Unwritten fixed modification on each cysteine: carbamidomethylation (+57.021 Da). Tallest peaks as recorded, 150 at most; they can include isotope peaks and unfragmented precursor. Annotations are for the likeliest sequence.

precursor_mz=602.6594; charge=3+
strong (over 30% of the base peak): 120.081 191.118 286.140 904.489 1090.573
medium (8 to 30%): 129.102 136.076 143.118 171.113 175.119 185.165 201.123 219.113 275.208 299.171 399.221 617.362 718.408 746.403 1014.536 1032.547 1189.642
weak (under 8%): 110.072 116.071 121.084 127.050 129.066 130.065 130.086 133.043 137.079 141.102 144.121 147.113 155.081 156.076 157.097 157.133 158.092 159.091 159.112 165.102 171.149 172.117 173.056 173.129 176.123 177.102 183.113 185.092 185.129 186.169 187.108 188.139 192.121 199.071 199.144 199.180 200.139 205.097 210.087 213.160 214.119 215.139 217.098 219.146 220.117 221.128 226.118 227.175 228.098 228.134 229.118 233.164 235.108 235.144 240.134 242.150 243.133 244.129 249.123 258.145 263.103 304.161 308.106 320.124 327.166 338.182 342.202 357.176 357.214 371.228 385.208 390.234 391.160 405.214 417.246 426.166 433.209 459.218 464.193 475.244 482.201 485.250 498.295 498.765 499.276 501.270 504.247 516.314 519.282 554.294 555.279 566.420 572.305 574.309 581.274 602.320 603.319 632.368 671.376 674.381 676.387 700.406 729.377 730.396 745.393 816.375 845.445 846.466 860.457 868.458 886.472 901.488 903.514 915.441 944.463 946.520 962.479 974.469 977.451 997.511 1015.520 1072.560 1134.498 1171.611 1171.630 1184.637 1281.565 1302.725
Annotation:
147.113,y1 +K
275.208,y2 +K
390.234,y3 +D
519.282,y4 +E
746.403,y6 +NI
946.520,y8 +TV
1090.573,y10 +GS
1189.642,y11 +V
1302.725,y12 +I
219.113,b2 +AF
391.160,b4 +GD
504.247,b5 +I
860.457,b9
129.102,y1-H2O
130.086,y1-NH3
187.108,y3-NH3²⁺
501.270,y4-H2O
729.377,y6-NH3
1072.560,y10-H2O
1171.630,y11-H2O
191.118,a2
226.118,int. VGS-H2O
244.129,int. VGS
286.140,int. GDI
320.124,int. FGD
342.202,int. DII
357.176,int. NIE
357.214,int. IVGS
399.221,int. GDII
433.209,int. FGDI
120.081,immonium F
121.084,immonium F 13C
192.121,a2 13C
220.117,b2 13C
Plausible peptides:
1) AFGDIIVGSTVNIEDKK (0.99)
Modifications: none | Elemental formula: C80H132N20O27 | Precursor mass error: -0.4 ppm | Intensity explained: 46% | Backbone bonds with an ion: 11 of 16 | Order taken from the database: A1-F2, G3-D4, G8-S9, T10-V11, N12-I13

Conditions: The study's record names Spodoptera frugiperda and Trichoplusia ni. The digest was prepared with trypsin. Charge deconvolution was applied to those fragments whose charge was readable.